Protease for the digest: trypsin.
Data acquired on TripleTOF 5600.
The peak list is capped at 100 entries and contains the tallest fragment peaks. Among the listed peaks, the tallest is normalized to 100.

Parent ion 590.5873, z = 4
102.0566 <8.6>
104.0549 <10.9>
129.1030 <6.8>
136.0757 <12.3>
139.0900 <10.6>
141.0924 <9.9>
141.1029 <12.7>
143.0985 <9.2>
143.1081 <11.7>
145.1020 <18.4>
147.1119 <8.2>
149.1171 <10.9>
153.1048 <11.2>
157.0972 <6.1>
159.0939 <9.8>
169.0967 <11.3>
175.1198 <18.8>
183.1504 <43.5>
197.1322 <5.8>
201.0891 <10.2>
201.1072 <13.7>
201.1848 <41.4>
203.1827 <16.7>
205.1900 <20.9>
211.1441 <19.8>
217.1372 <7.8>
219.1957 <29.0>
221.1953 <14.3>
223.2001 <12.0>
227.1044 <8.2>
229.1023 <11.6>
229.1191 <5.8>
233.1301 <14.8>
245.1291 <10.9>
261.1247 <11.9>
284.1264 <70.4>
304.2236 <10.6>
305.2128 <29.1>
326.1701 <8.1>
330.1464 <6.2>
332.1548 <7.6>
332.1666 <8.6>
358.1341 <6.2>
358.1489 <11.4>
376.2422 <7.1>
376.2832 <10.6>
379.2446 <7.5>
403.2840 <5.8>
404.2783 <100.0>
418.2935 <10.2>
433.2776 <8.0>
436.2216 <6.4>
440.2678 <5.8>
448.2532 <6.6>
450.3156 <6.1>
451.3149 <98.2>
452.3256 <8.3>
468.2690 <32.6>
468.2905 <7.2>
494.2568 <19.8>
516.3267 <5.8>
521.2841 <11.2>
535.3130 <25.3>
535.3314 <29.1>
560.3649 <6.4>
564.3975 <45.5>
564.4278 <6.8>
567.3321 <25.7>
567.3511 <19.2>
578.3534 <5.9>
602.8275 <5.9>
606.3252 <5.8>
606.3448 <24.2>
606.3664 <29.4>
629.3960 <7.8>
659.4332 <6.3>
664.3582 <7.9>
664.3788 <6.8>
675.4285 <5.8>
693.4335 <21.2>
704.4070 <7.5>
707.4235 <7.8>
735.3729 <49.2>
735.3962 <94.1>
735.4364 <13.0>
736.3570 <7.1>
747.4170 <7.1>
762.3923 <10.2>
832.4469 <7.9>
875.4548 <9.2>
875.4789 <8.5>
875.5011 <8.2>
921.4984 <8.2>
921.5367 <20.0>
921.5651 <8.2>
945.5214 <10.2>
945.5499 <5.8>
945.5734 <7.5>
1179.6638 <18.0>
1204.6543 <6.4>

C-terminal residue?
Lysine, symbol K.

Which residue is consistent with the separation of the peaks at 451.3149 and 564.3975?
Between the peaks lies a gap of 113.0826, matching leucine or isoleucine (L/I), for which the residue mass is 113.0841.

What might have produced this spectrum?
[+304.2054]-VMAEPIPLPADPMELK[+304.2054] (prob. 90%)

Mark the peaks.
  451.3149 y1
  564.3975 y2
  693.4335 y3
  921.5367 y5
  1204.6543 y8
  602.8275 y8^2
  404.2783 b1
  535.3130 b2
  606.3664 b3
  735.3962 b4
  832.4469 b5
  945.5499 b6
  675.4285 y3-18
  376.2832 a1
  578.3534 a3
  494.2568 int PLPAD
  104.0549 M immonium
  305.2128 whole tag